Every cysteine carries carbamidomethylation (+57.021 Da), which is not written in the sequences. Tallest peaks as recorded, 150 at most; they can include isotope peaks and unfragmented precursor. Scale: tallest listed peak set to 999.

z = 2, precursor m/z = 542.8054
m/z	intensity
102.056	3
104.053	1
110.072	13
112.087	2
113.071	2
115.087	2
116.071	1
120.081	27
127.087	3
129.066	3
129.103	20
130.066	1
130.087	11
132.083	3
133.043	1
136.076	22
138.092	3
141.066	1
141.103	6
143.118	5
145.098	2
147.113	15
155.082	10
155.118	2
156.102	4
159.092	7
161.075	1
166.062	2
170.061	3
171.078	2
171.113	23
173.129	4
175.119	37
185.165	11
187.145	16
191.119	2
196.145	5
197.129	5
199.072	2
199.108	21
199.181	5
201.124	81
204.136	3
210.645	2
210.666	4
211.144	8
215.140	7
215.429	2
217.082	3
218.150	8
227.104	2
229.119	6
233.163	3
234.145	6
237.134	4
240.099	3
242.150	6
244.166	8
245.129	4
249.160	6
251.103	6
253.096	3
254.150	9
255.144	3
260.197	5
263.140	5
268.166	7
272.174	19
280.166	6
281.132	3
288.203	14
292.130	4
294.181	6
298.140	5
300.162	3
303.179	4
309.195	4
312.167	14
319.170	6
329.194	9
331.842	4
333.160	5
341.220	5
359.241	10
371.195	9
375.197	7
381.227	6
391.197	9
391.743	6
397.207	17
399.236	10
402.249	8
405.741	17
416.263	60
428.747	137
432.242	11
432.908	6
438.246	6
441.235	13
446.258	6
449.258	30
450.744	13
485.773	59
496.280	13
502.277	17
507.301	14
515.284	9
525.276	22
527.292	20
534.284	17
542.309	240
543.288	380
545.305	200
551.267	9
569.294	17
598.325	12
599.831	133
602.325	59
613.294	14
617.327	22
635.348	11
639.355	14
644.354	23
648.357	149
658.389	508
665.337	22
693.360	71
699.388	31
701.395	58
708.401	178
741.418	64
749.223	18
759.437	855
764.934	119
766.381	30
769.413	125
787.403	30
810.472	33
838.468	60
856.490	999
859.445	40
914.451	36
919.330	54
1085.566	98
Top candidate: EVPTIEQLR (confident)
Chemical formula: C47H81N13O16
Theoretical neutral mass: 1083.5924 Da
Intensity explained: 52%
Bond coverage: 7 of 8
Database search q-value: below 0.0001
Protein match: Putative transmembrane protein (BN1205_004010, B6KH21)
Location: 101-109
Taxon: Toxoplasma gondii
Order taken from the database: E1-V2
Ion assignments: y7 856.490, y6 759.437, y5 658.389, y4 545.305, y7²⁺ 428.747, a2 201.124, y3 416.263, y1 175.119, int. PT-CO 171.113, int. PT 199.108, y4-H2O 527.292, int. PTIEQ 569.294, int. TI-CO 187.145, y2 288.203, int. PTIE 441.235, y3-NH3 399.236, int. IEQ 371.195, int. TI 215.140, int. QL 242.150, b2 229.119, int. VP 197.129, a1 102.056, Imm-R-NH3 112.087

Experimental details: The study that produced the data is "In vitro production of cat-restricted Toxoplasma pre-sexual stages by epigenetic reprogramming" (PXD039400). The study covers Homo sapiens and Toxoplasma gondii RH. Experimental condition: strain: RH AP2XII-1 mAID / AP2XI-2 mAID; material: infected human foreskin fibroblast cells; genotype: AP2XII-1 and AP2XI-2 conditional double knockdown (auxin-inducible degron); treatment: indole-3-acetic acid (AP2 depletion); time: 48 h; medium: DMEM with 10% fetal bovine serum. For digestion, trypsin was used. The experiment used Q Exactive HF as its mass spectrometer.